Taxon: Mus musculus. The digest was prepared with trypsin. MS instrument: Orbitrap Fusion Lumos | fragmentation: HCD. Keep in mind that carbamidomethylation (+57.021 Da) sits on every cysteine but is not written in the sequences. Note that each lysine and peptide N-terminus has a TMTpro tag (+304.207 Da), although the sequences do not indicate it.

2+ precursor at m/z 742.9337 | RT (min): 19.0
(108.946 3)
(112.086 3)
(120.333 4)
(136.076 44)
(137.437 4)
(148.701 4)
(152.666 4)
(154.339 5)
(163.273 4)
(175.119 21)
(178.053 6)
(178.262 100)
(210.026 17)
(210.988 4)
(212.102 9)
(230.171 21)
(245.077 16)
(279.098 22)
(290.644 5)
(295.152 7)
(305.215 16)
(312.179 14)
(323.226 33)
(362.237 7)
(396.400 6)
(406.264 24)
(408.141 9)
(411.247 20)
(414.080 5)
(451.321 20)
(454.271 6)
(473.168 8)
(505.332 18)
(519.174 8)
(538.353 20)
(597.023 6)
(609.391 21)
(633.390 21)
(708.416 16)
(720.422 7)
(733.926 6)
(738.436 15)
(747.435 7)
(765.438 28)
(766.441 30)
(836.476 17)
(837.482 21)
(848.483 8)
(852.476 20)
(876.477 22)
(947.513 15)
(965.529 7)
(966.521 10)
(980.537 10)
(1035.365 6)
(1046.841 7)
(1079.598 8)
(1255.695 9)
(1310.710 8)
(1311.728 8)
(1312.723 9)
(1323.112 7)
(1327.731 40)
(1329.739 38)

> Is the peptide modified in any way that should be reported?
No, none.

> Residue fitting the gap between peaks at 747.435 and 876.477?
Gap of 129.042 observed, consistent with residue mass 129.043 for glutamate (E).

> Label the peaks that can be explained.
y1 = 451.321 | y2 = 538.353 | y3 = 609.391 | y4 = 738.436 | y5 = 852.476 | y6 = 980.537 | y7 = 1079.598 | b1 = 406.264 | b2 = 505.332 | b3 = 633.390 | b4 = 747.435 | b5 = 876.477 | b6 = 947.513 | y4-H2O = 720.422 | a5 = 848.483 | precursor-H2O^2 = 733.926 | whole tag = 305.215

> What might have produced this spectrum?
#1 TVQNEASK [confident]

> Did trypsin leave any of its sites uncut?
No site was missed.

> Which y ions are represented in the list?
y1, y2, y3, y4, y5, y6 and y7.